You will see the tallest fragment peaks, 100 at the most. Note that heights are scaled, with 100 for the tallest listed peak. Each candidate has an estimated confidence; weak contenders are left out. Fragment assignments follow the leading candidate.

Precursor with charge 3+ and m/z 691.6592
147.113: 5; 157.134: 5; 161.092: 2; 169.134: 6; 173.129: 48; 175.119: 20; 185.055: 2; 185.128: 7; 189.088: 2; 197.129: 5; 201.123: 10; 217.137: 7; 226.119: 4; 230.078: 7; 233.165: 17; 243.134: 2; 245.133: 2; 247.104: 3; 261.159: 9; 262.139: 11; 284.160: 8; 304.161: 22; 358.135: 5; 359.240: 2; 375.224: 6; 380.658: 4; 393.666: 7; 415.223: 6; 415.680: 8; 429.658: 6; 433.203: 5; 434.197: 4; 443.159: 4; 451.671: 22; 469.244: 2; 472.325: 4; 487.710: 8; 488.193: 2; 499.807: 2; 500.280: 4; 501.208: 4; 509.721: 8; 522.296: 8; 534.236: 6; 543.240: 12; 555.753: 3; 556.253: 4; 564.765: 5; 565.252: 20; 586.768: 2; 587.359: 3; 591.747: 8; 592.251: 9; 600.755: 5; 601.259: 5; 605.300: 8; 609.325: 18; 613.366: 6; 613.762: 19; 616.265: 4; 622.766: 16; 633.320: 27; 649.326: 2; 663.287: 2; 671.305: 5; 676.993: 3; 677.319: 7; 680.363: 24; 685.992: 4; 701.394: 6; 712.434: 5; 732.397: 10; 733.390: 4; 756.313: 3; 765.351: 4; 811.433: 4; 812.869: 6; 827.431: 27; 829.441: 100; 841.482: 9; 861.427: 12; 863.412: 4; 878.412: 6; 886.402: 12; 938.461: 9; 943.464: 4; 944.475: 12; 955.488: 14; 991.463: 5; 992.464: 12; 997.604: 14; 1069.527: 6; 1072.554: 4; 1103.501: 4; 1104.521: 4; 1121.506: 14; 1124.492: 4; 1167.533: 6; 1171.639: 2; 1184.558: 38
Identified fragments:
161.092	a2
175.119	y1
189.088	b2
284.160	b3-H2O
304.161	y2
415.223	y7(2+)
433.203	y3
556.253	b9-H2O(2+)
565.252	b9(2+)
613.762	b10-H2O(2+)
622.766	b10(2+)
633.320	y5
685.992	parent-NH3(3+)
732.397	y6
811.433	y7-H2O
812.869	y13(2+)
829.441	y7
886.402	y14(2+)
944.475	y8
1072.554	y9
1171.639	y10
Assignment: TSIFWNDVKDPVSIEER, carrying a calcium ion in place of two protons (+37.947 Da) at an undetermined site (confidence 90%)
Protein's organism: Homo sapiens
Observed mass: 2071.956 Da

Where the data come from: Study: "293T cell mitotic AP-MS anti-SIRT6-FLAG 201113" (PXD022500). The biological source of the sample is Homo sapiens. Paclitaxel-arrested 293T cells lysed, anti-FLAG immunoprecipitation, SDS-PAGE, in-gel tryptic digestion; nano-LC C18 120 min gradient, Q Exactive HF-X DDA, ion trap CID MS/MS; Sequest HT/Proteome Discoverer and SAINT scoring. The sample: strain: HEK293T; material: cells; treatment: paclitaxel (mitotic arrest); time: mitosis; medium: DMEM with 10% fetal bovine serum; extract: anti-FLAG immunoprecipitation, in-gel digest. Peptides were produced with trypsin as the protease. Acquired with HCD fragmentation.